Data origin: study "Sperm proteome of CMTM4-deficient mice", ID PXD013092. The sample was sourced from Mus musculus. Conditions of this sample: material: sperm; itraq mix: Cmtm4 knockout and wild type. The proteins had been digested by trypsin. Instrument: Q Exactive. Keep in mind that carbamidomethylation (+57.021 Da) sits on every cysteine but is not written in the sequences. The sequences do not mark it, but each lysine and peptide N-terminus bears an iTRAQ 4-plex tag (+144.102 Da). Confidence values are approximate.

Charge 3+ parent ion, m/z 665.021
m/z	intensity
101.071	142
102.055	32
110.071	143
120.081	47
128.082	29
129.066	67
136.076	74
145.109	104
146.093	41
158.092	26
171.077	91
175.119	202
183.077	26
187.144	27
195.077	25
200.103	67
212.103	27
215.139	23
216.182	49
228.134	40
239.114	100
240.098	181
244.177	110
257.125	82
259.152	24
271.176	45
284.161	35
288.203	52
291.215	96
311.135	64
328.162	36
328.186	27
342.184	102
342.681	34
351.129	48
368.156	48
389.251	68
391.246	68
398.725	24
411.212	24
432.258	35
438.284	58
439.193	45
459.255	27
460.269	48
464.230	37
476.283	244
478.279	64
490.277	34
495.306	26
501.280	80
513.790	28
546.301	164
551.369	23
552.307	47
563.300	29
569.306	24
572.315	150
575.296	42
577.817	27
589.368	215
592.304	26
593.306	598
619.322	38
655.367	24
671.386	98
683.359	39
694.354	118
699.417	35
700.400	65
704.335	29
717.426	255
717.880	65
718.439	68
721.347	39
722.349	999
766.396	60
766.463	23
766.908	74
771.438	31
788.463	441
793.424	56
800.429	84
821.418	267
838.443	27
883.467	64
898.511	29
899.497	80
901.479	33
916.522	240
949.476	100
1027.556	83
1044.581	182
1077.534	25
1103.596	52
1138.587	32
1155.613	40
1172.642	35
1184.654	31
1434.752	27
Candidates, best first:
1) VFSDEVQQQAQLSTIR - 99%
Elemental formula: C83[13C]3H141N24[15N]O29
Share of listed intensity explained: 65%
Backbone bonds with an ion: 15 of 15
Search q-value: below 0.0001
Protein's organism: Mus musculus
Precursor neutral mass: 1992.041 Da
Order taken from the database: none
Fragment assignments:
b5: 722.349
b4: 593.306
y7: 788.463
b6: 821.418
y6: 717.426
y4: 476.283
y8: 916.522
y5: 589.368
y1: 175.119
y9: 1044.581
Imm-Q: 101.071
a5: 694.354
b1: 244.177
tag ion: 145.109
b7: 949.476
y9-NH3: 1027.556
int(QQ): 257.125
y8-NH3: 899.497
y3: 389.251
b2: 391.246
int(QA): 200.103
y6-NH3: 700.400
b3: 478.279
a6: 793.424
y2: 288.203
a1: 216.182
b3-H2O: 460.269
Imm-F: 120.081
y2-NH3: 271.176
b4-H2O: 575.296
int(VQ): 228.134
y10-NH3: 1155.613
int(QQA): 328.162
y10: 1172.642
y6-H2O: 699.417
Imm-E: 102.055
y7-NH3: 771.438
b5-H2O: 704.335
y8-H2O: 898.511
y9-H2O 2+: 513.790
y4-NH3: 459.255
int(TI-CO): 187.144
y10-H2O 2+: 577.817
y1-NH3: 158.092
b8: 1077.534
int(TI): 215.139